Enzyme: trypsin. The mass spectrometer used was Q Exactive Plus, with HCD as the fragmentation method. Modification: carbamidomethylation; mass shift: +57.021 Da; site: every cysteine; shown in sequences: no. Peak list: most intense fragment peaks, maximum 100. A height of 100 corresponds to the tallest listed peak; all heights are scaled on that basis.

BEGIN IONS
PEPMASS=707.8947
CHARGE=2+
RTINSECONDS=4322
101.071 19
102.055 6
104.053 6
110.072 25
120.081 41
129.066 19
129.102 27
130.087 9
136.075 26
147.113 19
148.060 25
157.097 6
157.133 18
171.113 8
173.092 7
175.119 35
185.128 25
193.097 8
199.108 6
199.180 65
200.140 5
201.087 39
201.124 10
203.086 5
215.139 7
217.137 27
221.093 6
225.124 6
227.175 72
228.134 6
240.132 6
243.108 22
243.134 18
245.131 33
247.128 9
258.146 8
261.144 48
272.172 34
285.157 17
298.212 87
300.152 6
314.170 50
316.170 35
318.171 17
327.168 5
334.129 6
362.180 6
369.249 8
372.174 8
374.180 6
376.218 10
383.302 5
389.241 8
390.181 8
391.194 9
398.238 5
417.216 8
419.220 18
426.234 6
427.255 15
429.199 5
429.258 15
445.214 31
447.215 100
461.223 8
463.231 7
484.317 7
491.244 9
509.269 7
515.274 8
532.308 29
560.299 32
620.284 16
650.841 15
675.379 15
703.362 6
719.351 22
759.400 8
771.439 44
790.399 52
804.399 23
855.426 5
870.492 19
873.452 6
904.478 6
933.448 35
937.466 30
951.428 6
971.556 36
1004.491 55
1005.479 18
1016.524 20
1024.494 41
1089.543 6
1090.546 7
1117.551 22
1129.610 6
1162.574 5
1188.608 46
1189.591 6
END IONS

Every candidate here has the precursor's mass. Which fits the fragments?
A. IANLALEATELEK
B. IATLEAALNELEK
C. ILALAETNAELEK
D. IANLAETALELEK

C, which is ILALAETNAELEK. Per candidate, the matched b and y ions number 3 for A, 5 for B, 8 for C and 3 for D.

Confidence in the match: 99%
Peak identities: 298.212 b3, 227.175 b2, 199.180 a2, 1004.491 y9, 314.170 internal LAE, 1188.608 y11, 933.448 y8, 129.102 y1-H2O, 147.113 y1, 130.087 y1-NH3, 369.249 internal LALA, 389.241 y3, 372.174 internal ELE, 258.146 y2-H2O, 703.362 y6, 102.055 immonium E
Likely also present: GANFSFAVEDTQK/2 at m/z 707.34, with 129.066 b2, 243.108 b3, 376.218 y3, 491.244 y4, 620.284 y5, 719.351 y6, 937.466 y8, 1024.494 y9